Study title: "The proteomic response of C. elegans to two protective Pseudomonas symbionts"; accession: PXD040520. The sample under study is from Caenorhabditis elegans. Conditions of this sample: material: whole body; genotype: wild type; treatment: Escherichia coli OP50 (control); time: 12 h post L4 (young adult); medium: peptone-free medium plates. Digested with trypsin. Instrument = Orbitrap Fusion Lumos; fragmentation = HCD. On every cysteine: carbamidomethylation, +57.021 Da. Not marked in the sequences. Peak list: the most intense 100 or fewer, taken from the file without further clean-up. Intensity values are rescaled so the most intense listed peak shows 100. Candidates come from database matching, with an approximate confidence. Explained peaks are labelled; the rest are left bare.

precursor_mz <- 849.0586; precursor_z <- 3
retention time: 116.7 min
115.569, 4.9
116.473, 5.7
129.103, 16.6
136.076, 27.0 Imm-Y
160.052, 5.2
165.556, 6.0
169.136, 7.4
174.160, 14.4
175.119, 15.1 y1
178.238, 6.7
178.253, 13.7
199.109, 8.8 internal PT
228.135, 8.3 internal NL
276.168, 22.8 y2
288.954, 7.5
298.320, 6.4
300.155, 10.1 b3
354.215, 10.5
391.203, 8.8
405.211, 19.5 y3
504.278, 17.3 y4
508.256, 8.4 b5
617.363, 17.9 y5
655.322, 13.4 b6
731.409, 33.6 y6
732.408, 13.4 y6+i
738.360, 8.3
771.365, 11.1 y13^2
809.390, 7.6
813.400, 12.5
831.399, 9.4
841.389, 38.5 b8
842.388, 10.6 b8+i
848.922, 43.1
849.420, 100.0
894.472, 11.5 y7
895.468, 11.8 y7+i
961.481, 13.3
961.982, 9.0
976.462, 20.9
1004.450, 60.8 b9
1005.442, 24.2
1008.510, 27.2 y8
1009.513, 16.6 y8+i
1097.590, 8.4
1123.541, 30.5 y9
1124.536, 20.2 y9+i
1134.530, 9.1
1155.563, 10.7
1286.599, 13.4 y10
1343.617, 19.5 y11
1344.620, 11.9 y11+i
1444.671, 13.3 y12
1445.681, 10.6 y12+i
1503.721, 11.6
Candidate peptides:
1) GLEAHFDAYPTGYDNYNLVETR - 0.99
Bonds covered: 17 of 21 | From protein: EGF-like domain-containing protein (kola-5, Q9XUF9) | Position in protein: 107-128 | Protein's organism: Caenorhabditis elegans | Neutral mass: 2544.154 Da